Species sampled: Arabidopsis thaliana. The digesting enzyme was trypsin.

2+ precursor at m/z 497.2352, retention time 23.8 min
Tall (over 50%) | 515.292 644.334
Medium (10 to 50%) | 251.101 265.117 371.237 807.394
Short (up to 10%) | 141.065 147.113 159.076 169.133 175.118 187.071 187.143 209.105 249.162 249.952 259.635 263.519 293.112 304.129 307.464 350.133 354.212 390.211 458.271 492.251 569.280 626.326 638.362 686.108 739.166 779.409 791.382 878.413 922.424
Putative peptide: ADYEGSPVR (confident)
PTMs: none | Elemental formula: C42H64N12O16 | Calculated monoisotopic mass: 992.4563 Da | Mass error: -0.5 ppm | Matched intensity: 83% | Backbone bonds with an ion: 7 of 8 | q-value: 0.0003 | Order not shown by the fragments: P7-V8
Peak labels: 175.12 -> y1, 371.24 -> y3, 458.27 -> y4, 515.29 -> y5, 644.33 -> y6, 807.39 -> y7, 922.42 -> y8, 187.07 -> b2, 350.13 -> b3, 354.21 -> y3-NH3, 626.33 -> y6-H2O, 159.08 -> a2, 265.12 -> internal-YE-CO, 293.11 -> internal-YE